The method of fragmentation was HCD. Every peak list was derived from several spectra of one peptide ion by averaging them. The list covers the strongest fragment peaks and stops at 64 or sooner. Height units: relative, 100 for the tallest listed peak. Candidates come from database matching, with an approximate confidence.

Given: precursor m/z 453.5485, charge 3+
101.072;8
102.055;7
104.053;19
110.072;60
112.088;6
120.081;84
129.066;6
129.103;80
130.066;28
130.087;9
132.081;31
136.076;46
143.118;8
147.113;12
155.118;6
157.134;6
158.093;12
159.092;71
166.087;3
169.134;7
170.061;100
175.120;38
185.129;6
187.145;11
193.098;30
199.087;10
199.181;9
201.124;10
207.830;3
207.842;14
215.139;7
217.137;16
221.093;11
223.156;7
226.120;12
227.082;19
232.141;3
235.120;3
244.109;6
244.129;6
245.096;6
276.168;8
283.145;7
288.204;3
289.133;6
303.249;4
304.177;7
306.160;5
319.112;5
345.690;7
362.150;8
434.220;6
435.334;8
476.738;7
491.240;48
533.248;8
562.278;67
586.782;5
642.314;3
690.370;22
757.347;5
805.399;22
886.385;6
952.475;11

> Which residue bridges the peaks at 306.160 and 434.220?
Measured gap 128.060 versus residue mass 128.059: a match to glutamine (Q).

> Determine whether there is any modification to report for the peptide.
No.

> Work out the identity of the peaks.
175.120 = y1 | 306.160 = y2 | 434.220 = y3 | 491.240 = y4 | 562.278 = y5 | 690.370 = y6 | 345.690 = y6^2 | 805.399 = y7 | 952.475 = y8 | 476.738 = y8^2 | 586.782 = y10^2 | 244.109 = b2 | 158.093 = y1-NH3 | 289.133 = y2-NH3 | 129.066 = AG internal | 193.098 = GY-CO internal | 221.093 = GY internal | 244.129 = DK internal | 101.072 = immonium Q | 104.053 = immonium M | 112.088 = immonium R-NH3 | 120.081 = immonium F | 136.076 = immonium Y | 159.092 = immonium W

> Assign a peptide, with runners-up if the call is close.
#1 WGYFDKAGQMR - 99%

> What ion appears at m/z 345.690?
The signal at m/z 345.690 is annotated y6^2: the last 6 residues (KAGQMR), charge 2+.

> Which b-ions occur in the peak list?
b2.

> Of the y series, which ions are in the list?
y1, y2, y3, y4, y5, y6, y7, y8 and y10.

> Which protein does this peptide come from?
Glucose-6-phosphate 1-dehydrogenase (zwf, P0AC53), residues 223 to 233.